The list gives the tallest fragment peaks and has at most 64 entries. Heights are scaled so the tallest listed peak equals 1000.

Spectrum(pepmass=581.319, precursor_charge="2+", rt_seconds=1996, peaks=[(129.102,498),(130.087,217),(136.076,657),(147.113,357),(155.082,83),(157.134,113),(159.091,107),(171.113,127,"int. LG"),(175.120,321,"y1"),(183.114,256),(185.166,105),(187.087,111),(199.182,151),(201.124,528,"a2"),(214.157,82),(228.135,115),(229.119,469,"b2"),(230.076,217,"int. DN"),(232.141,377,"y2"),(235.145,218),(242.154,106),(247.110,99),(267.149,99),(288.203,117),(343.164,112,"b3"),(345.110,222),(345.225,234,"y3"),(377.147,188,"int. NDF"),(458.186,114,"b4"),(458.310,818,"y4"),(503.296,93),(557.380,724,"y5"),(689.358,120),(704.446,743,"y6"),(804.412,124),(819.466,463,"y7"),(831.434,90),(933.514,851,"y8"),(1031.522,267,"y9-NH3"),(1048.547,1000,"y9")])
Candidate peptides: {"IDNDFVLLGR": "99%"}
PTMs: none; Calculated monoisotopic mass: 1160.6190 Da; Explained intensity: 65%; Cleavages seen: 9 of 9; Order not shown by the fragments: none

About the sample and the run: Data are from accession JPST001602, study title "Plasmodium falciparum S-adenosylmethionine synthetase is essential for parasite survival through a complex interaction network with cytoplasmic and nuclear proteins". Biotin labelling (50 µM); streptavidin bead enrichment; SP3 tryptic digestion; nanoLC on HSS-T3 C18 with a 40-min gradient; Orbitrap Exploris 480 positive-mode DDA Top10; label-free quantification in MaxQuant; three technical replicates. The sample: organism: Plasmodium falciparum; strain: NF54; extract: streptavidin pull-down of biotinylated proteins; method: nanoLC-MS/MS Orbitrap Exploris 480 DDA positive mode. Protein digestion was performed with trypsin. The fragments were produced by HCD.